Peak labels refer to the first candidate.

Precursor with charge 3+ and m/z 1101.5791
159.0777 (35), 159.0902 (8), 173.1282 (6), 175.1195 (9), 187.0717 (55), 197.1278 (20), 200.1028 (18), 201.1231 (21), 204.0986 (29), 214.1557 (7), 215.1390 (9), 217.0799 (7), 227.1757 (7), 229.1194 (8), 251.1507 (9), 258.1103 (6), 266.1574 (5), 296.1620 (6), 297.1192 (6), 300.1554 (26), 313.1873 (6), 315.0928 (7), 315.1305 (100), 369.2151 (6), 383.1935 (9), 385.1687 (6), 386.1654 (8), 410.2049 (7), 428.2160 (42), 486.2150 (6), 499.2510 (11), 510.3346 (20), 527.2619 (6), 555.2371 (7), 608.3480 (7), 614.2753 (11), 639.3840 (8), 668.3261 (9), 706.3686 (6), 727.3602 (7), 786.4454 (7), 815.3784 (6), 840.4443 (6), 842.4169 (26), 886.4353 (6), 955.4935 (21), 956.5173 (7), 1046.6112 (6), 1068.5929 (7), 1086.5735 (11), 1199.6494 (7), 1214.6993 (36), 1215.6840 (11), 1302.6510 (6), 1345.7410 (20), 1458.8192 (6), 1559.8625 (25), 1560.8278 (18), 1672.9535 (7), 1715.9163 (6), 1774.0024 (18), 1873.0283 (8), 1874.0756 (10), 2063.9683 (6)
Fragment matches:
- b3, 315.1305
- b2, 187.0717
- b4, 428.2160
- y10, 1214.6993
- a2, 159.0777
- int(IAD), 300.1554
- y13, 1559.8625
- int(LS), 201.1231
- y11, 1345.7410
- y4, 510.3346
- int(TI-H2O), 197.1278
- y15, 1774.0024
- int(AQ), 200.1028
- b6, 614.2753
- b5, 499.2510
- int(TI), 215.1390
- int(HI), 251.1507
- y16, 1873.0283
- int(DI), 229.1194
- y5, 639.3840
- int(IL), 227.1757
- y14, 1672.9535
- y6, 786.4454
- b4-H2O, 410.2049
- b7, 727.3602
- int(SE), 217.0799
- int(IFEH), 527.2619
- y8, 1046.6112
- b3-H2O, 297.1192
- b8, 840.4443
- int(LS-CO), 173.1282
- y12, 1458.8192
- int(AQI), 313.1873
Top candidate: DAQIADILSTSESVVTITIMPAFIFEHIIK [99%]
Elemental formula: C151H244N34O46S
Monoisotopic mass: 3301.7520 Da
Mass error: -11.0 ppm
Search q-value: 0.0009
Protein: PDZ domain-containing protein (SDCBP, A0ABI7WBG1)
Residues: 255-284
Protein's organism: Felis catus
Observed mass: 3301.715 Da
Stretches of unproven order: D1-A2, S9-V14, P21-A22, F23-I24, H27-K30

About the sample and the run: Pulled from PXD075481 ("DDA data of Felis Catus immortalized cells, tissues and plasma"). Species of origin: Felis catus. Conditions of this sample: material: brain tissue; health: healthy. Peptides were generated by digestion with trypsin. Run on Q Exactive HF, fragmented with HCD.